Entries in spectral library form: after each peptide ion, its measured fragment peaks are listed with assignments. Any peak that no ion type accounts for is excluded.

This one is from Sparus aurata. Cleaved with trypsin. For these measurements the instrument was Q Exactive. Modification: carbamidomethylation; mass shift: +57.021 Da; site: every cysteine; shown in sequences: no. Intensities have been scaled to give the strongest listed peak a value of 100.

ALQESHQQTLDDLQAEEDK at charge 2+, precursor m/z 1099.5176
157.132: 17 <a2>
185.127: 22 <b2>
258.107: 30 <internal QE>
262.138: 74 <y2>
313.185: 18 <b3>
373.170: 43 <y3-H2O>
391.180: 51 <y3>
442.226: 17 <b4>
502.213: 17 <y4-H2O>
520.223: 59 <y4>
529.259: 21 <b5>
591.257: 100 <y5>
638.321: 36 <a6>
648.307: 27 <b6-H2O>
666.317: 26 <b6>
683.810: 14 <b12^2>
701.305: 15 <y6-H2O>
702.294: 19 <y6-NH3>
719.316: 41 <y6>
794.377: 67 <b7>
832.399: 59 <y7>
878.898: 43 <y15^2>
922.430: 43 <b8>
943.428: 17 <y16^2>
947.425: 52 <y8>
998.936: 40 <y17-NH3^2>
1005.476: 23 <b9-H2O>
1023.482: 20 <b9>
1062.453: 26 <y9>
1091.000: 89 <prec-NH3^2>
1136.566: 27 <b10>
1175.537: 35 <y10>
1251.593: 28 <b11>
1276.575: 41 <y11>
1349.597: 18 <b12-NH3>
1366.617: 61 <b12>
1404.639: 38 <y12>
1479.694: 38 <b13>
1515.669: 42 <y13-NH3>
1532.689: 30 <y13>
1607.751: 42 <b14>
1669.755: 23 <y14>
1678.788: 20 <b15>
1756.772: 37 <y15>
1807.829: 24 <b16>
Reliability: 99%

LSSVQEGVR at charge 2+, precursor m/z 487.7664
72.081: 15 <imm. V>
84.045: 7 <imm. E-H2O>
86.097: 100 <imm. L/I>
101.071: 7 <imm. Q>
102.055: 4 <imm. E>
159.112: 8 <internal SV-CO>
169.096: 3 <internal SV-H2O>
173.128: 17 <a2>
175.118: 14 <y1>
183.112: 5 <b2-H2O>
187.107: 25 <internal SV>
201.122: 11 <b2>
270.144: 9 <b3-H2O>
285.652: 2 <y5-H2O^2>
331.207: 8 <y3>
460.249: 8 <y4>
571.280: 4 <y5-NH3>
588.307: 18 <y5>
687.375: 7 <y6>
774.406: 18 <y7>
843.427: 3 <y8-H2O>
861.438: 12 <y8>
Reliability: 99%

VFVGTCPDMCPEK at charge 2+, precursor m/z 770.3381
120.080: 100 <imm. F>
129.102: 69 <y1-H2O>
130.086: 33 <y1-NH3>
133.043: 12 <imm. C(cam)>
147.112: 61 <y1>
219.148: 43 <a2>
247.143: 44 <b2>
258.143: 11 <y2-H2O>
533.236: 14 <y4>
664.274: 12 <y5>
876.353: 30 <y7>
1194.453: 29 <y10>
Reliability: 99%

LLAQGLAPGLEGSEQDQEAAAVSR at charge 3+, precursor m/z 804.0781
171.112: 22 <internal GL>
175.118: 43 <y1>
199.179: 32 <a2>
227.174: 29 <b2>
242.149: 16 <internal GLA>
244.092: 20 <internal QD>
262.150: 81 <y2>
268.164: 22 <internal PGL>
313.185: 17 <internal LAQ>
361.217: 52 <y3>
370.207: 15 <internal LAQG>
397.206: 24 <internal PGLE>
426.268: 19 <b4>
432.254: 70 <y4>
466.264: 21 <b5-NH3>
483.290: 15 <b5>
503.291: 67 <y5>
574.328: 100 <y6>
579.347: 17 <b6-NH3>
596.374: 19 <b6>
639.414: 14 <a7>
667.410: 44 <b7>
703.369: 71 <y7>
814.403: 22 <y8-NH3>
821.483: 20 <b9>
831.427: 59 <y8>
863.398: 16 <y17-H2O^2>
863.898: 25 <y17-NH3^2>
872.405: 48 <y17^2>
872.908: 57 <y17^2 iso1>
946.454: 93 <y9>
1057.486: 21 <y10-NH3>
1074.512: 50 <y10>
1185.534: 27 <y11-H2O>
1203.557: 21 <y11>
1347.607: 39 <y13>
Reliability: 99%

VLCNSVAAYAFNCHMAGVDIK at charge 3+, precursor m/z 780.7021
185.164: 100 <a2>
213.159: 41 <b2>
260.196: 77 <y2>
375.222: 20 <y3>
602.348: 33 <y6>
733.391: 20 <y7>
1030.478: 20 <y9>
1144.519: 23 <y10>
1291.585: 28 <y11>
1362.623: 38 <y12>
1525.689: 21 <y13>
Reliability: 99%